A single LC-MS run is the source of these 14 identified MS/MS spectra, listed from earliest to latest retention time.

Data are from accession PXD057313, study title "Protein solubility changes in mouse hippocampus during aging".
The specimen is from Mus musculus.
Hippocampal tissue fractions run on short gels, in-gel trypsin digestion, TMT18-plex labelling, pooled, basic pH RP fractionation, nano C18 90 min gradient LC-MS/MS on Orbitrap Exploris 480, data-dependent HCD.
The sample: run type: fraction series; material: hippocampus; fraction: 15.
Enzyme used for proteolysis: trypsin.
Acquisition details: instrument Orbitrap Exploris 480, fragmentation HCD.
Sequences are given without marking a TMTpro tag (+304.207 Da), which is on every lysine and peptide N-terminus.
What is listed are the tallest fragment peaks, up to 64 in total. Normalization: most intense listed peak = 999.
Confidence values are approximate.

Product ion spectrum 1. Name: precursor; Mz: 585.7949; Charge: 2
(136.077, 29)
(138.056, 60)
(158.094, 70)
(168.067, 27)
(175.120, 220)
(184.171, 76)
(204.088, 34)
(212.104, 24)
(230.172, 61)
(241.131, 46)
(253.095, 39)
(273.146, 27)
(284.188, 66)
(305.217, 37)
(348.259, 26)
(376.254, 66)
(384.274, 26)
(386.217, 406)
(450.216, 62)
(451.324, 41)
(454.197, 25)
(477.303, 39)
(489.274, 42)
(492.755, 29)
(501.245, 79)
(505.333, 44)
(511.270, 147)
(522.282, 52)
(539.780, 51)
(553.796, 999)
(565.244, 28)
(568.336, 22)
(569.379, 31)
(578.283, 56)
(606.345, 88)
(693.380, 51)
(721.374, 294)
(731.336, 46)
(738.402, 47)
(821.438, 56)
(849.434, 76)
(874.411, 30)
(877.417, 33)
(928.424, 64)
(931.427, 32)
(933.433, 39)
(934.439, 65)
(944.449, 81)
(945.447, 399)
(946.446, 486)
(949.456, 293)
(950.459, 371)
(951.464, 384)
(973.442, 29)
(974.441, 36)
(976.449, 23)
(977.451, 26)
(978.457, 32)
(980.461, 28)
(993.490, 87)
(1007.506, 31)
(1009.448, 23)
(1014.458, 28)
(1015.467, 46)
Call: ATEDQM(ox)R
Posterior probability: 0.98
Bonds covered: 6 of 6; Observed mass: 1169.575 Da
Matched peaks: 158.09 (y1-NH3+) | 175.12 (y1+) | 305.22 (tag ion) | 348.26 (a1+) | 376.25 (b1+) | 386.22 (y3-CH4SO+) | 450.22 (y3+) | 477.30 (b2+) | 501.25 (y4-CH4SO+) | 553.80 (prec-CH4SO++) | 565.24 (y4+) | 606.35 (b3+) | 693.38 (a4+) | 721.37 (b4+) | 731.34 (y6-CH4SO+) | 821.44 (a5+) | 849.43 (b5+) | 978.46 (b6-H2O+)

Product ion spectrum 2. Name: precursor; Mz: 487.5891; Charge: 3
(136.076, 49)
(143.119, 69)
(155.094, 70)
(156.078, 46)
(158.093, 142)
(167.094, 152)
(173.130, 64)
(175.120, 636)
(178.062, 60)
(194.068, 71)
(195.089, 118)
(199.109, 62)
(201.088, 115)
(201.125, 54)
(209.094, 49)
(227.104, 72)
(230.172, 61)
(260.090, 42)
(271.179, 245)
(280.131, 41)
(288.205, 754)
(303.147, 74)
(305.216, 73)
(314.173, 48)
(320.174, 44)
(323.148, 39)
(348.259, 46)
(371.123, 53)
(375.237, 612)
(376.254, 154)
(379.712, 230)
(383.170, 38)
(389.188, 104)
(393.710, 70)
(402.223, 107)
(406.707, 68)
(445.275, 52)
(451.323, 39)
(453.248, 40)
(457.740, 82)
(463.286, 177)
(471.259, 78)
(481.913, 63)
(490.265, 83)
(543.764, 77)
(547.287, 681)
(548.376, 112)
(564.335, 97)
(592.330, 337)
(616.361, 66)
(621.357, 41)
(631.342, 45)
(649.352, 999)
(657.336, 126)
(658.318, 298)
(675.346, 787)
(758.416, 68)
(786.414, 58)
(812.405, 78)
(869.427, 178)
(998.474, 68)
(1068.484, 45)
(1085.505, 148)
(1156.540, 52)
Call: ASEGHQGDSLR
Posterior probability: 0.99
Bonds covered: 10 of 10; Observed mass: 1459.745 Da
Matched peaks: 158.09 (y1-NH3+) | 167.09 (int. GH-CO) | 173.13 (int. SL-CO) | 175.12 (y1+) | 195.09 (int. GH) | 201.13 (int. SL) | 260.09 (int. GDS) | 271.18 (y2-NH3+) | 288.21 (y2+) | 305.22 (tag ion) | 323.15 (int. GHQ) | 348.26 (a1+) | 375.24 (y3+) | 376.25 (b1+) | 393.71 (b5++) | 406.71 (y7++) | 445.28 (b2-H2O+) | 457.74 (b6++) | 463.29 (b2+) | 481.91 (prec-NH3+++) | 490.27 (y4+) | 543.76 (b8++) | 547.29 (y5+) | 564.34 (a3+) | 592.33 (b3+) | 621.36 (a4+) | 631.34 (b4-H2O+) | 649.35 (b4+) | 657.34 (y6-H2O+) | 658.32 (y6-NH3+) | 675.35 (y6+) | 758.42 (a5+) | 786.41 (b5+) | 812.41 (y7+) | 869.43 (y8+) | 998.47 (y9+) | 1068.48 (y10-NH3+) | 1085.51 (y10+)

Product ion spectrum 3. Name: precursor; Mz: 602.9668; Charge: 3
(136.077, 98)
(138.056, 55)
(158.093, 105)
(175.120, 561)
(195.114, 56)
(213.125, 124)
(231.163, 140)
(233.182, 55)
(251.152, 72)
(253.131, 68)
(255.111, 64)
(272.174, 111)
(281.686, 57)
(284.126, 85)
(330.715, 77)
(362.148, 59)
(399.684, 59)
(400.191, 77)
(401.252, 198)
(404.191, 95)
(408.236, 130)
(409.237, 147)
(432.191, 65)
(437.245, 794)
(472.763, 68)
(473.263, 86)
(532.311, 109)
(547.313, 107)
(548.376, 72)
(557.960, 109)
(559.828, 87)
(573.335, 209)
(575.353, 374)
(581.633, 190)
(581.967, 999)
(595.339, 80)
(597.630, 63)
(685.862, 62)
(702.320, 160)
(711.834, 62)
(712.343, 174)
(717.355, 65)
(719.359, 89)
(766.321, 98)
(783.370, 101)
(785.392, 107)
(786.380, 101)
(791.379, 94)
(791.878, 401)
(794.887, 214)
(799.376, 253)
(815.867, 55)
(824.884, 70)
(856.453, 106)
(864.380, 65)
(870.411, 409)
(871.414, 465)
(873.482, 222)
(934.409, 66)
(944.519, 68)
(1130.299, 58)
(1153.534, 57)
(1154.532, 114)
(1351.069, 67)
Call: REPADAPGGGTGM(ox)DR
Posterior probability: 0.90
Bonds covered: 6 of 14; Observed mass: 1805.879 Da
Matched peaks: 158.09 (y1-NH3+) | 175.12 (y1+) | 231.16 (b1++) | 284.13 (int. PAD) | 400.19 (y9-CH4SO++) | 432.19 (y9++) | 437.25 (b5++) | 472.76 (b6++) | 573.34 (b2-NH3+) | 581.63 (prec-CH4SO+++) | 685.86 (b12++) | 702.32 (y8-CH4SO+) | 766.32 (y8+) | 799.38 (y9-CH4SO+) | 856.45 (b5-NH3+) | 870.41 (y10-CH4SO+) | 873.48 (b5+) | 934.41 (y10+) | 944.52 (b6+) | 1153.53 (y13-CH4SO+)

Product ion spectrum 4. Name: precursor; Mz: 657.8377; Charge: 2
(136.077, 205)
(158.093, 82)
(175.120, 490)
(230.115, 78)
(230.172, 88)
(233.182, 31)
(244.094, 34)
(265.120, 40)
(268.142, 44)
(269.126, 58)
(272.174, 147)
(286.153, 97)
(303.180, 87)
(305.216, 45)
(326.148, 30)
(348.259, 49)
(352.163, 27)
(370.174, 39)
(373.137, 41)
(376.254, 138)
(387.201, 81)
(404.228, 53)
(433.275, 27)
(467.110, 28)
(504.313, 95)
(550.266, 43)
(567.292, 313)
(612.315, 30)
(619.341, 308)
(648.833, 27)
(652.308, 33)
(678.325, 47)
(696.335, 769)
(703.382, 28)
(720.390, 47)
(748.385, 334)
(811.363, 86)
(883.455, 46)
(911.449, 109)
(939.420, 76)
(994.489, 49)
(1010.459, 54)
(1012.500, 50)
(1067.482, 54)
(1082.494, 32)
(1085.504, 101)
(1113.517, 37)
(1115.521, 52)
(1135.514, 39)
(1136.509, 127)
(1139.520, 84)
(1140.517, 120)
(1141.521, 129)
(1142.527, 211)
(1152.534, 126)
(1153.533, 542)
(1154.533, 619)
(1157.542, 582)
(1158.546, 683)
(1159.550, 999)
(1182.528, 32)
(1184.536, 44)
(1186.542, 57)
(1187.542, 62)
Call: AQDEYTQR
Posterior probability: 0.99
Bonds covered: 7 of 7; Observed mass: 1313.661 Da
Matched peaks: 136.08 (Imm-Y) | 158.09 (y1-NH3+) | 175.12 (y1+) | 286.15 (y2-NH3+) | 303.18 (y2+) | 305.22 (tag ion) | 348.26 (a1+) | 373.14 (int. QDE) | 376.25 (b1+) | 387.20 (y3-NH3+) | 404.23 (y3+) | 504.31 (b2+) | 550.27 (y4-NH3+) | 567.29 (y4+) | 619.34 (b3+) | 648.83 (prec-H2O++) | 678.33 (y5-H2O+) | 696.34 (y5+) | 720.39 (a4+) | 748.39 (b4+) | 811.36 (y6+) | 883.46 (a5+) | 911.45 (b5+) | 939.42 (y7+) | 994.49 (b6-H2O+) | 1012.50 (b6+)

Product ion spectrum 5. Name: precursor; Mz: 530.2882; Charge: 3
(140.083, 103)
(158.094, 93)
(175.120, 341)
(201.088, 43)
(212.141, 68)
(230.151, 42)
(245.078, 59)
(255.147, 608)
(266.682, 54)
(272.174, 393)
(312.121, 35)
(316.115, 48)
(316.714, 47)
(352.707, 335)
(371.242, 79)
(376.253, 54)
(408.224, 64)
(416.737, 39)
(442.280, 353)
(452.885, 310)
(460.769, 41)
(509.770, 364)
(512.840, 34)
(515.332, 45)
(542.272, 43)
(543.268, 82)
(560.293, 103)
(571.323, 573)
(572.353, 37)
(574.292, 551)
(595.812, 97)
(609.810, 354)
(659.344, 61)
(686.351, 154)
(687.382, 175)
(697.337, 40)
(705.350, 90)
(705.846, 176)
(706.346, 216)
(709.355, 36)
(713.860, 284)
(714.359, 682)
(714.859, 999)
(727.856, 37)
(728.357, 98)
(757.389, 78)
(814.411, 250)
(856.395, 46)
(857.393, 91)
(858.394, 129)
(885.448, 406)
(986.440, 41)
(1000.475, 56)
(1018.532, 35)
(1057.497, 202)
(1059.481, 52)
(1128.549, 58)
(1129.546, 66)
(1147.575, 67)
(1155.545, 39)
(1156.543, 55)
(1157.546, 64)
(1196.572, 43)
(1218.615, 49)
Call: ARGDAGADEAVPR
Posterior probability: 0.99
Bonds covered: 12 of 12; Observed mass: 1587.843 Da
Matched peaks: 158.09 (y1-NH3+) | 175.12 (y1+) | 201.09 (int. EA) | 245.08 (int. DE) | 255.15 (y2-NH3+) | 266.68 (b2++) | 272.17 (y2+) | 316.12 (int. ADE) | 352.71 (b4++) | 371.24 (y3+) | 376.25 (b1+) | 408.22 (b6-NH3++) | 416.74 (b6++) | 442.28 (y4+) | 509.77 (b8++) | 515.33 (b2-NH3+) | 571.32 (y5+) | 572.35 (b3-NH3+) | 574.29 (b9++) | 609.81 (b10++) | 659.34 (b11++) | 686.35 (y6+) | 687.38 (b4-NH3+) | 757.39 (y7+) | 814.41 (y8+) | 885.45 (y9+) | 1000.48 (y10+) | 1018.53 (b8+) | 1057.50 (y11+) | 1147.58 (b9+) | 1196.57 (y12-NH3+) | 1218.62 (b10+)

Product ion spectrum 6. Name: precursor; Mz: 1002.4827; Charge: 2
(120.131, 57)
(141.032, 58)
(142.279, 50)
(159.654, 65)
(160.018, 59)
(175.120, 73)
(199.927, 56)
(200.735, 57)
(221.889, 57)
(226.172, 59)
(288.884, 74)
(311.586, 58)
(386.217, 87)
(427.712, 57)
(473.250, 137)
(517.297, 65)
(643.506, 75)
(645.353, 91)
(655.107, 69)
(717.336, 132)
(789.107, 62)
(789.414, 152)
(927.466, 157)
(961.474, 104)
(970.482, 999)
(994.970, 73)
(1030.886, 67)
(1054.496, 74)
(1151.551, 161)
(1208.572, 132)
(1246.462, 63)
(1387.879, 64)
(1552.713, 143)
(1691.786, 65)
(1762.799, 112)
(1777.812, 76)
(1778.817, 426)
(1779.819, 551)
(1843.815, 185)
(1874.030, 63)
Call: M(ox)EAGSGPPGGPGSESPNR
Posterior probability: 0.90
Bonds covered: 7 of 17; Observed mass: 2002.951 Da
Matched peaks: 175.12 (y1+) | 386.22 (y3+) | 473.25 (y4+) | 517.30 (b2-CH4SO+) | 645.35 (b4-CH4SO+) | 789.41 (b6-CH4SO+) | 970.48 (prec-CH4SO++) | 1054.50 (y11+) | 1151.55 (y12+) | 1208.57 (y13+) | 1552.71 (y17+)

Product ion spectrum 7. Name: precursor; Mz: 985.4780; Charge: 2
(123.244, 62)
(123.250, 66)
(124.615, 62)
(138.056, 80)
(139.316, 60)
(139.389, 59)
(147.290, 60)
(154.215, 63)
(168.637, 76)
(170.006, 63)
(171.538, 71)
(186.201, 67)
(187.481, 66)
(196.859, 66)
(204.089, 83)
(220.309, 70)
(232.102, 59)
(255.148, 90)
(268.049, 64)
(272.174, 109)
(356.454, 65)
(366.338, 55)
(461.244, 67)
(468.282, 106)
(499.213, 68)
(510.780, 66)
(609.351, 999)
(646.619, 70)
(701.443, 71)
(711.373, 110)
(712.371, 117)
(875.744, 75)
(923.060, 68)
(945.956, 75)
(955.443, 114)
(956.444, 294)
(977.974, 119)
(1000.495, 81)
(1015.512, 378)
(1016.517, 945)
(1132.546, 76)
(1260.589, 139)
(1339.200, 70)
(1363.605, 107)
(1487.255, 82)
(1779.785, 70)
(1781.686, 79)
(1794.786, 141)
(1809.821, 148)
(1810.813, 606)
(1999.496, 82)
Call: YQDEDGPHDHSLPR
Posterior probability: 0.90
Bonds covered: 5 of 13; Observed mass: 1968.941 Da
Matched peaks: 255.15 (y2-NH3+) | 272.17 (y2+) | 468.28 (b1+) | 609.35 (y5+) | 711.37 (b3+) | 955.44 (b5+) | 1015.51 (y9+)

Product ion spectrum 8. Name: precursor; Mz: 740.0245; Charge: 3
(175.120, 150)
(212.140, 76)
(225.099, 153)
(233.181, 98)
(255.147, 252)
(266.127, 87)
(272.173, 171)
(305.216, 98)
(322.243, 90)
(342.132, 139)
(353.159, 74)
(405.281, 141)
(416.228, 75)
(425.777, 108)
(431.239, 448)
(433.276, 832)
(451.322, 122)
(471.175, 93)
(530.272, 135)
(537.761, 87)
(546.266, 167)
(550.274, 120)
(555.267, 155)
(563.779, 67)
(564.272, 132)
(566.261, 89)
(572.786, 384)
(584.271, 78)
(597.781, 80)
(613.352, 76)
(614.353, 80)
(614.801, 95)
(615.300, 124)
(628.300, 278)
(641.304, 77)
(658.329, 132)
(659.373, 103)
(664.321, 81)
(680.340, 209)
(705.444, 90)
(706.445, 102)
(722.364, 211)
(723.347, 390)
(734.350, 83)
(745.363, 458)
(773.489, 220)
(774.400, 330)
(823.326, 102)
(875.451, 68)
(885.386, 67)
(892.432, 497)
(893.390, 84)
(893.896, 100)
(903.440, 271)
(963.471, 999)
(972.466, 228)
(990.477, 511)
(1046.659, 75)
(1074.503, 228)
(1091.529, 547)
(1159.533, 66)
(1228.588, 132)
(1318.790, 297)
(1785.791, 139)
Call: QPEDESHQAFSQNGSPR
Posterior probability: 0.99
Bonds covered: 14 of 16; Observed mass: 2217.052 Da
Matched peaks: 175.12 (y1+) | 225.10 (int. SH) | 255.15 (y2-NH3+) | 266.13 (int. HQ) | 272.17 (y2+) | 305.22 (tag ion) | 342.13 (int. PED) | 353.16 (int. SHQ) | 405.28 (a1+) | 416.23 (y4+) | 433.28 (b1+) | 471.18 (int. PEDE) | 530.27 (y5+) | 537.76 (y10-NH3++) | 546.27 (y10++) | 555.27 (b7-H2O++) | 564.27 (b7++) | 614.80 (y11++) | 615.30 (y11++ M+1) | 628.30 (b8++) | 641.30 (y6-NH3+) | 658.33 (y6+) | 659.37 (b3+) | 734.35 (prec-NH3+++) | 745.36 (y7+) | 774.40 (b4+) | 875.45 (a5+) | 892.43 (y8+) | 903.44 (b5+) | 963.47 (y9+) | 972.47 (b6-H2O+) | 990.48 (b6+) | 1074.50 (y10-NH3+) | 1091.53 (y10+) | 1228.59 (y11+) | 1785.79 (y16+)

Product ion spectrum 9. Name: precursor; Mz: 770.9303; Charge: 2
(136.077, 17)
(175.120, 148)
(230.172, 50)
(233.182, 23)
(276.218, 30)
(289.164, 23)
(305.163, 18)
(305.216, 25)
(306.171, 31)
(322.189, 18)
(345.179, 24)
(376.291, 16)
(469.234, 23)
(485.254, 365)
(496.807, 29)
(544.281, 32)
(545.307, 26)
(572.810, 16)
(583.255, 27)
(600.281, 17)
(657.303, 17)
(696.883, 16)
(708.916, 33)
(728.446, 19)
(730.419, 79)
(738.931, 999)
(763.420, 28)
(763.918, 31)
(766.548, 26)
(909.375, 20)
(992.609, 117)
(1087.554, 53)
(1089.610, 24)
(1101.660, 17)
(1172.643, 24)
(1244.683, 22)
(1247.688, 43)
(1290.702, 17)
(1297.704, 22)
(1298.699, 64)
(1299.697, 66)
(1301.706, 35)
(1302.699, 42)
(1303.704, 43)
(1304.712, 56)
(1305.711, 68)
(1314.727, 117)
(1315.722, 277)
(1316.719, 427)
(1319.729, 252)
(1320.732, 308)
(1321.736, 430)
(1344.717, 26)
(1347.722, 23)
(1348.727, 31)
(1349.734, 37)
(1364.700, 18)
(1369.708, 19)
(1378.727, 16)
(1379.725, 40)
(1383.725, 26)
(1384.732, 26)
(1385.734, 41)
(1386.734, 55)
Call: M(ox)KGDYFR
Posterior probability: 0.90
Bonds covered: 6 of 6; Observed mass: 1539.846 Da
Matched peaks: 136.08 (Imm-Y) | 175.12 (y1+) | 305.16 (y2-NH3+) | 305.22 (tag ion) | 322.19 (y2+) | 485.25 (y3+) | 545.31 (y6++) | 583.26 (y4-NH3+) | 600.28 (y4+) | 657.30 (y5+) | 738.93 (prec-CH4SO++) | 992.61 (b4-CH4SO+) | 1089.61 (y6+) | 1348.73 (b6-H2O+) | 1349.73 (b6-H2O+ M+1)

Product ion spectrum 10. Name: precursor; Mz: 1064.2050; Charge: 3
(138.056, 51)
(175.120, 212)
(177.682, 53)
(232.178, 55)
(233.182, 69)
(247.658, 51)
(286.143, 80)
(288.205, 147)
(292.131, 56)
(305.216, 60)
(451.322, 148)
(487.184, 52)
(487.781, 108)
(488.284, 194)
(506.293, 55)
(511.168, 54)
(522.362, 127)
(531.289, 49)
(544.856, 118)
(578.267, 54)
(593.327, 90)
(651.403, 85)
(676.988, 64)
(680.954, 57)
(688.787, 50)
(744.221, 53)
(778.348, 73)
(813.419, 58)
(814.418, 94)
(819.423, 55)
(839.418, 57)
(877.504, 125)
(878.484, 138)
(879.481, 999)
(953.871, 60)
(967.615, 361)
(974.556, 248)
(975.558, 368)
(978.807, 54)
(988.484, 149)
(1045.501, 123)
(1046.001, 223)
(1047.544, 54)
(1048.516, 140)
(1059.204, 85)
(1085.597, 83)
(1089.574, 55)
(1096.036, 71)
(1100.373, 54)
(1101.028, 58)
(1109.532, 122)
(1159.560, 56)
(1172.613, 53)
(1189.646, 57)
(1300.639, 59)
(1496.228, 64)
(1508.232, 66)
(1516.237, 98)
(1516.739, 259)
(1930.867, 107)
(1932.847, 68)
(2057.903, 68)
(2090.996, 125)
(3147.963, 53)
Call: SNSPENRVPTQQSEDDQPPEEAK
Posterior probability: 0.90
Bonds covered: 9 of 22; Observed mass: 3189.593 Da
Matched peaks: 305.22 (tag ion) | 451.32 (y1+) | 487.78 (y6++) | 488.28 (b2-H2O+) | 506.29 (b2+) | 522.36 (y2+) | 593.33 (b3+) | 651.40 (y3+) | 813.42 (b12-NH3++) | 819.42 (b5+) | 877.50 (y5+) | 974.56 (y6+) | 1085.60 (y7-NH3+) | 1089.57 (b7+)

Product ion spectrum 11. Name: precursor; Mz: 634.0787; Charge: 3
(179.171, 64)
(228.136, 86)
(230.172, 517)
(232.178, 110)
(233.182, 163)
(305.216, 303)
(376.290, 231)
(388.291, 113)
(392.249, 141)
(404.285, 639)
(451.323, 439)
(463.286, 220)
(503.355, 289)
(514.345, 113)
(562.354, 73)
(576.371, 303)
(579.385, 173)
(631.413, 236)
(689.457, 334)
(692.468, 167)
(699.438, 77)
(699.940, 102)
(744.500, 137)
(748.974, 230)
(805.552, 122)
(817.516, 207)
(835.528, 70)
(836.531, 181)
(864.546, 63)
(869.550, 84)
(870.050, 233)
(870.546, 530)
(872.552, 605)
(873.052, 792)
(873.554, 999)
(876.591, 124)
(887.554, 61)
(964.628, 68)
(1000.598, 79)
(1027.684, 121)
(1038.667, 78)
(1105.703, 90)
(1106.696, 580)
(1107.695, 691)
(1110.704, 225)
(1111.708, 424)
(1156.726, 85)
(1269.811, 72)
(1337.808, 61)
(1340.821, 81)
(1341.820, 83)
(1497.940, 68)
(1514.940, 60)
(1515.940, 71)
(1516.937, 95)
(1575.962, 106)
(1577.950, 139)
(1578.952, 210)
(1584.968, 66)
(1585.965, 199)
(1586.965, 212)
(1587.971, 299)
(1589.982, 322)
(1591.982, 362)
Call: VVQLEGSKK
Posterior probability: 0.99
Bonds covered: 6 of 8; Observed mass: 1899.214 Da
Matched peaks: 305.22 (tag ion) | 376.29 (a1+) | 404.29 (b1+) | 451.32 (y1+) | 503.36 (b2+) | 514.35 (y4++) | 631.41 (b3+) | 699.44 (y7++) | 699.94 (y7++ M+1) | 744.50 (b4+) | 748.97 (y8++) | 1027.68 (y4+) | 1156.73 (y5+) | 1269.81 (y6+)

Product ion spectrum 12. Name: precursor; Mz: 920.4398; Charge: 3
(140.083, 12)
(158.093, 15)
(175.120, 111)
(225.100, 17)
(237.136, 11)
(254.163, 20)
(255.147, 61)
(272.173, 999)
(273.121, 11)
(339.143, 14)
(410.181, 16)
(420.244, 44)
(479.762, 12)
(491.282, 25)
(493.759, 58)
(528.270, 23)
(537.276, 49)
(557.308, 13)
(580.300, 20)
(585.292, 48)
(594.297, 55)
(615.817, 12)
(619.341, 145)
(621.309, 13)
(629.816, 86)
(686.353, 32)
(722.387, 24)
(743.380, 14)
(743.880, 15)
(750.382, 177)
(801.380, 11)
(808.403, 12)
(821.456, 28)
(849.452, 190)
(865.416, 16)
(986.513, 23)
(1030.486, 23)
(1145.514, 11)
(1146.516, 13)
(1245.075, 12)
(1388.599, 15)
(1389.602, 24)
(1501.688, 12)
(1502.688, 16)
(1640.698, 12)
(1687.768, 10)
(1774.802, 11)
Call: DAQMVHSNALNEDTQDELGDPR
Posterior probability: 0.99
Bonds covered: 18 of 21; Observed mass: 2758.298 Da
Matched peaks: 158.09 (y1-NH3+) | 175.12 (y1+) | 225.10 (int. HS) | 237.14 (int. VH) | 254.16 (y2-H2O+) | 255.15 (y2-NH3+) | 272.17 (y2+) | 273.12 (int. SNA) | 339.14 (int. HSN) | 410.18 (int. HSNA) | 420.24 (b1+) | 491.28 (b2+) | 493.76 (b6++) | 528.27 (b7-H2O++) | 537.28 (b7++) | 557.31 (y5+) | 585.29 (b8-H2O++) | 594.30 (b8++) | 619.34 (b3+) | 629.82 (b9++) | 686.35 (y6+) | 722.39 (a4+) | 743.38 (b11++) | 743.88 (b11++ M+1) | 750.38 (b4+) | 801.38 (y7+) | 821.46 (a5+) | 849.45 (b5+) | 865.42 (b13++) | 986.51 (b6+) | 1030.49 (y9+) | 1145.51 (y10+) | 1146.52 (y10+ M+1) | 1388.60 (y12+) | 1389.60 (y12+ M+1) | 1501.69 (y13+) | 1502.69 (y13+ M+1)

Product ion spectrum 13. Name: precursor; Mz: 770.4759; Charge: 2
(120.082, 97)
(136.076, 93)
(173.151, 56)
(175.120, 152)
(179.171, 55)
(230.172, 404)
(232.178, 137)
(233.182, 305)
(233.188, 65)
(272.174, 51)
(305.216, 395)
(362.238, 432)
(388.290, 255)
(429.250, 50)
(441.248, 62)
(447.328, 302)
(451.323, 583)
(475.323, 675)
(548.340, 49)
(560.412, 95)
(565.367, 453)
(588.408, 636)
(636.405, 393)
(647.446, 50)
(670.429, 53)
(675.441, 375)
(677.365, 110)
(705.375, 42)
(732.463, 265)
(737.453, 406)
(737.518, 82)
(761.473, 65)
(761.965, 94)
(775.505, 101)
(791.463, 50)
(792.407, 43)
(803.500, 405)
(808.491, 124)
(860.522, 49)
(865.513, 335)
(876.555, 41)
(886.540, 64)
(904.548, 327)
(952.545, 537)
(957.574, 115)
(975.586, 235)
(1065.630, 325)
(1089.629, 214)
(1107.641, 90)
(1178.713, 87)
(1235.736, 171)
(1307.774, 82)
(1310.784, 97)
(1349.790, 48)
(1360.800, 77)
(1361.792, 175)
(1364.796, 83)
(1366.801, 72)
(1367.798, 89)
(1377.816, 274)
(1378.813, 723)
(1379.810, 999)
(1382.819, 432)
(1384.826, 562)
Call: GILSGATANK
Posterior probability: 0.99
Bonds covered: 9 of 9; Observed mass: 1538.937 Da
Matched peaks: 305.22 (tag ion) | 362.24 (b1+) | 447.33 (a2+) | 451.32 (y1+) | 475.32 (b2+) | 548.34 (y2-NH3+) | 560.41 (a3+) | 565.37 (y2+) | 588.41 (b3+) | 636.41 (y3+) | 647.45 (a4+) | 675.44 (b4+) | 732.46 (b5+) | 737.45 (y4+) | 761.47 (prec-H2O++) | 761.97 (prec-NH3++) | 775.51 (a6+) | 791.46 (y5-NH3+) | 803.50 (b6+) | 808.49 (y5+) | 865.51 (y6+) | 876.56 (a7+) | 886.54 (b7-H2O+) | 904.55 (b7+) | 952.55 (y7+) | 957.57 (b8-H2O+) | 975.59 (b8+) | 1065.63 (y8+) | 1089.63 (b9+) | 1178.71 (y9+)

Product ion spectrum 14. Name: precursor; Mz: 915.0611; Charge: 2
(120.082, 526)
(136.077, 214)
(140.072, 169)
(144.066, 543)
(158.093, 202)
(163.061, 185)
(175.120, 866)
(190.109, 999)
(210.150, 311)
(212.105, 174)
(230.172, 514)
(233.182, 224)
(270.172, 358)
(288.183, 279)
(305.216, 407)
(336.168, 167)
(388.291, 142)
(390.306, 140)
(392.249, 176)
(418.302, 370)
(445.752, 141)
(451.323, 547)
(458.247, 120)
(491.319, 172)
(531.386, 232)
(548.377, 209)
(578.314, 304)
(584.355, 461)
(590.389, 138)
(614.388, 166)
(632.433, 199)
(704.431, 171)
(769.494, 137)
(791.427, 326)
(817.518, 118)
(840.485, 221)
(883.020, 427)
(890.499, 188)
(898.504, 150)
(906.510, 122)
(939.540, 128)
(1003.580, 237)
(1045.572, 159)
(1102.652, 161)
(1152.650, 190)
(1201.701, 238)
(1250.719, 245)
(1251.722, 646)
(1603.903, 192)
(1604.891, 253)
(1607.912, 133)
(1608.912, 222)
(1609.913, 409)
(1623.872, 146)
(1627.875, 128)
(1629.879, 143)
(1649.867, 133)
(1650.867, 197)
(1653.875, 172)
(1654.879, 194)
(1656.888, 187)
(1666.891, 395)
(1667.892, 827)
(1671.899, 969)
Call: SVVNLADVIYK
Posterior probability: 0.90
Bonds covered: 9 of 10; Observed mass: 1828.108 Da
Matched peaks: 136.08 (Imm-Y) | 305.22 (tag ion) | 392.25 (b1+) | 451.32 (y1+) | 491.32 (b2+) | 590.39 (b3+) | 614.39 (y2+) | 704.43 (b4+) | 817.52 (b5+) | 1003.58 (b7+) | 1102.65 (b8+)